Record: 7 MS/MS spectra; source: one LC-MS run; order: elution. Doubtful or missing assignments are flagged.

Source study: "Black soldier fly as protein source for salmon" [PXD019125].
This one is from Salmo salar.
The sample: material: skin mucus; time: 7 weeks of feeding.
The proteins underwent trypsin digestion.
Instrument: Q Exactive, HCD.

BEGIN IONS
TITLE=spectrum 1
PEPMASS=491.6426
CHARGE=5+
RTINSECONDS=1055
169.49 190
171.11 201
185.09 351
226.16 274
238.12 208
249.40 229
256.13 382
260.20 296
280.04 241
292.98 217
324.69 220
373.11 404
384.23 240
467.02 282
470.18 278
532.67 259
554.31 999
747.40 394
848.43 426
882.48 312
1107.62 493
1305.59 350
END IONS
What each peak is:
| m/z | ion |
|---|---|
| 554.31 | y9^2 |
| 1107.62 | y9 |
| 747.40 | y13^2 |
| 882.48 | y7 |
| 260.20 | y2 |
| 470.18 | int(PDC[+57.0215]P) |
| 226.16 | int(PK) |
| 384.23 | y6^2 |
| 171.11 | b2 |
Best candidate: VAKQC[+57.0215]PDC[+57.0215]PSAMPKDHQEILK via the M+2 peak
P(correct): 0.90
Other contenders: nothing close
Explained intensity: 48%
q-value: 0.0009

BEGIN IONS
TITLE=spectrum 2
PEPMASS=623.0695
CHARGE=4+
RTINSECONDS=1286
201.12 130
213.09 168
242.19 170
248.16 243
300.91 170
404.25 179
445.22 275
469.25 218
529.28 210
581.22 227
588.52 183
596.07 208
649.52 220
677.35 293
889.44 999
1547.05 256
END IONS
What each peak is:
| m/z | ion |
|---|---|
| 889.44 | y8 |
| 677.35 | y6 |
| 445.22 | y8^2 |
| 248.16 | y2 |
| 404.25 | y4 |
| 242.19 | b2 |
| 213.09 | int(PD) |
| 201.12 | int(VT) |
Best candidate: LKPASGRPKC[+57.0215]PSMSTPDSWGVTK via the M+2 peak
P(correct): 0.60
Other contenders: nothing close

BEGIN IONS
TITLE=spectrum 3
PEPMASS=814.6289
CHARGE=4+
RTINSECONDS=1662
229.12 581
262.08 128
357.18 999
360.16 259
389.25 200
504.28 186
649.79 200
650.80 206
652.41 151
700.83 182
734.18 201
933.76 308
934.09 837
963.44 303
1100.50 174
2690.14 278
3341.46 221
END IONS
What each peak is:
| m/z | ion |
|---|---|
| 357.18 | b3 |
| 934.09 | y26^3 isotope |
| 229.12 | b2 |
| 933.76 | y26^3 |
| 963.44 | y9 |
| 360.16 | int(PFD) |
| 389.25 | y4 |
| 504.28 | y5 |
| 1100.50 | y10 |
Best candidate: VEQVPFDASTLHSNNNMAAQHNMVDDGKGK via the M+1 peak
P(correct): 0.50
Other contenders: nothing close

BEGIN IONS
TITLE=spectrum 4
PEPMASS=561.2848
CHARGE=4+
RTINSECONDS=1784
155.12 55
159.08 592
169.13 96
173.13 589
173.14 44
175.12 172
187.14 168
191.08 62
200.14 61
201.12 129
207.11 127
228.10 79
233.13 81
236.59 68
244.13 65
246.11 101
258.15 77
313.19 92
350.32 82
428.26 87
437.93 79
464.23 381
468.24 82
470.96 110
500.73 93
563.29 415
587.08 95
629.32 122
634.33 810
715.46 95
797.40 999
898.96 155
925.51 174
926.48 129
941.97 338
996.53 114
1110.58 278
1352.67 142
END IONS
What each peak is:
| m/z | ion |
|---|---|
| 797.40 | y7 |
| 634.33 | y6 |
| 159.08 | b2 |
| 173.13 | int(SL-CO) |
| 563.29 | y5 |
| 464.23 | y4 |
| 941.97 | y17^2 |
| 1110.58 | y10 |
| 925.51 | y8 |
| 175.12 | y1 |
| 201.12 | int(SL) |
| 996.53 | y9 |
| 246.11 | b3 |
| 228.10 | b3-H2O |
| 258.15 | int(GSL) |
| 244.13 | int(DK) |
| 200.14 | int(AK) |
Best candidate: TGSLSAEDKLENAKYAVSMAR via the M+1 peak
P(correct): 0.99
Other contenders: nothing close
Explained intensity: 72%
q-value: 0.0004

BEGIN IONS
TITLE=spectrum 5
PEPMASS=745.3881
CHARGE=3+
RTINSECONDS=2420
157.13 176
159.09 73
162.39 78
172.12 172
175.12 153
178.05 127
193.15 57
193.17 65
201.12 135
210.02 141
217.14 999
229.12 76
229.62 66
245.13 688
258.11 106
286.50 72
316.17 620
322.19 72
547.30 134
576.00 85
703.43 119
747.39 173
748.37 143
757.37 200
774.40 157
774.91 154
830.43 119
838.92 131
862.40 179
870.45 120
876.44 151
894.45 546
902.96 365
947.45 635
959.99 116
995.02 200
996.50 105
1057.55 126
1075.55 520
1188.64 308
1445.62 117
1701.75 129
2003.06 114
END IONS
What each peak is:
| m/z | ion |
|---|---|
| 217.14 | a2 |
| 245.13 | b2 |
| 947.45 | y8 |
| 316.17 | b3 |
| 894.45 | y15-NH3^2 |
| 1075.55 | y9 |
| 902.96 | y15^2 |
| 1188.64 | y10 |
| 995.02 | y17^2 |
| 747.39 | y6 |
| 774.40 | y13^2 |
| 175.12 | y1 |
| 876.44 | y7 |
| 547.30 | y4 |
| 838.92 | y14^2 |
| 1057.55 | y9-H2O |
| 830.43 | y14-NH3^2 |
| 258.11 | int(QE) |
Best candidate: MLAIQEAC[+57.0215]KLKAEAEMLQR via the M+1 peak
P(correct): 0.99
Other contenders: nothing close
Explained intensity: 68%
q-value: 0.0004

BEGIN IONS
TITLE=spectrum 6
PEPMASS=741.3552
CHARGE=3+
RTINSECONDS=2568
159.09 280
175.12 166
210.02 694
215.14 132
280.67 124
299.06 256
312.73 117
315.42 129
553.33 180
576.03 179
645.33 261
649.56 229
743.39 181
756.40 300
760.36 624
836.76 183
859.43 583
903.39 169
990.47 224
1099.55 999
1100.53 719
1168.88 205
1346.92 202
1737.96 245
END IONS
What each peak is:
| m/z | ion |
|---|---|
| 760.36 | y6 |
| 859.43 | y7 |
| 756.40 | b6 |
| 645.33 | y5 |
| 990.47 | y8 |
| 175.12 | y1 |
Best candidate: TRLQQELDDMMVDQDNLR via the M+2 peak
P(correct): 0.90
Other contenders: nothing close
Explained intensity: 29%
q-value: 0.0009

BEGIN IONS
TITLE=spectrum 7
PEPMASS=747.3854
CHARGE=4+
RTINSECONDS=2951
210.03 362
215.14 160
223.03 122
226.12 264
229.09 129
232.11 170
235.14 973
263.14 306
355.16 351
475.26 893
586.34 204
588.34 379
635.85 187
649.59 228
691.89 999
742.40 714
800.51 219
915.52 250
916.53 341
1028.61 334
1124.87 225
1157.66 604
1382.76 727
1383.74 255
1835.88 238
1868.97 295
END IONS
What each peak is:
| m/z | ion |
|---|---|
| 691.89 | y12^2 |
| 235.14 | a2 |
| 475.26 | y4 |
| 1382.76 | y12 |
| 742.40 | y13^2 |
| 1157.66 | y10 |
| 588.34 | y5 |
| 355.16 | int(PQE) |
| 916.53 | y8 isotope |
| 1028.61 | y9 |
| 263.14 | b2 |
| 226.12 | int(PQ) |
| 915.52 | y8 |
| 800.51 | y7 |
| 215.14 | int(IT) |
| 229.09 | int(NN) |
Best candidate: YVWAAHAGGTFNNITPQEIDVLIGKDR via the M+1 peak
P(correct): 0.85
Other contenders: nothing close
Explained intensity: 77%
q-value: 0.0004